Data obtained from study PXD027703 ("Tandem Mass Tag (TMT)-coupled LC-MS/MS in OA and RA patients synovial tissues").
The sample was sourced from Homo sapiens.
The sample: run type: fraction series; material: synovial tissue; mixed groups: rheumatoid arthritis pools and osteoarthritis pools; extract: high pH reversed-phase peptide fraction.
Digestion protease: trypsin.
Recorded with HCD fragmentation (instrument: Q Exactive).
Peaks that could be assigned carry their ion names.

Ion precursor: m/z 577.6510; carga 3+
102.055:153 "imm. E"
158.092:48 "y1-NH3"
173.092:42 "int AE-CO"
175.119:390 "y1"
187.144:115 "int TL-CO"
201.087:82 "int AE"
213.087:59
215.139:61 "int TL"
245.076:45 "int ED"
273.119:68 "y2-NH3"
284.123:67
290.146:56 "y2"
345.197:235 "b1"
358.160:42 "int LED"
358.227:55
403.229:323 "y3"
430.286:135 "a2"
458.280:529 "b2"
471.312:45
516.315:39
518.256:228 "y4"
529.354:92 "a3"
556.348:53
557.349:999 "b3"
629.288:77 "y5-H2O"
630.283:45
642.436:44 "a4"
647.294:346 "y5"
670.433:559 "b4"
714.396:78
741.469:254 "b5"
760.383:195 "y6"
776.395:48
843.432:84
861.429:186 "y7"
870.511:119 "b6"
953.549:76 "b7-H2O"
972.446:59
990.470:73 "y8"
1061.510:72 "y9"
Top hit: (tmt)-DIVIAETLEDLDR
How sure: 0.99
Runners-up: nothing close
Elemental formula: C72[13C]4H128N17[15N]O27 | Monoisotopic mass: 1729.9301 Da | Matched intensity: 90% | Bond coverage: 12 of 12 | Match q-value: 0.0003 | Neutral mass: 1729.931 Da